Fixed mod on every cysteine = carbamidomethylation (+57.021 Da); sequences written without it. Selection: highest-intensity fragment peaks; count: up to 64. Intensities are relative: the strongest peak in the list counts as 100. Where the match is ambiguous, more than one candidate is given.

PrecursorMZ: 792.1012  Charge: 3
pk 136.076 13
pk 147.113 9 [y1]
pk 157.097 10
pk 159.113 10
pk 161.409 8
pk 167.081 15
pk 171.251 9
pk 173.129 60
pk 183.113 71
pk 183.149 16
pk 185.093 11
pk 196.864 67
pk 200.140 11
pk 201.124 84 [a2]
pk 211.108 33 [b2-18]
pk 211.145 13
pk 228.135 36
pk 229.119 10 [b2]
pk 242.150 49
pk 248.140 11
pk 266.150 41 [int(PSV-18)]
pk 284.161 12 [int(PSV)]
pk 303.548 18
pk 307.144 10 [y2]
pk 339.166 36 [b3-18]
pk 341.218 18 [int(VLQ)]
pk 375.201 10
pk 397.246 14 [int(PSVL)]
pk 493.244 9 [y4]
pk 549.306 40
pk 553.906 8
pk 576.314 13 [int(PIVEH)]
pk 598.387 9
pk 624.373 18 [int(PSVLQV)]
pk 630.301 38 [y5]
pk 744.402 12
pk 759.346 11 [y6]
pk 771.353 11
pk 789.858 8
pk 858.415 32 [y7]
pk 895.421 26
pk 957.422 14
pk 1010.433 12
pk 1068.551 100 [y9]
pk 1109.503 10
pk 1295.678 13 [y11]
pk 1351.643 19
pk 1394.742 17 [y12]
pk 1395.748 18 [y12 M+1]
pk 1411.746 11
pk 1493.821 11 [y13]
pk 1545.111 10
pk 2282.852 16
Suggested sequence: EVQPSVLQVVNLPIVEHSVCK
Probability: 0.99
Mods: only the fixed ones
Elemental formula: C105H176N28O32S
Monoisotopic mass: 2373.2726 Da
Precursor error: +3.9 ppm
Share of listed intensity explained: 46%
Cleavages seen: 11 of 20
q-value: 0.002
Protein match: Prothrombin (F2, F7BFJ1)
Residues: 517-537
Neutral mass: 2373.282 Da
Residues whose order the peaks leave open: E1-V2, Q3-Q8, N11-L12, P13-I14, S18-V19

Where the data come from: Taxonomy: Equus caballus. Proteins were proteolysed with trypsin. These spectra were measured on Q Exactive HF.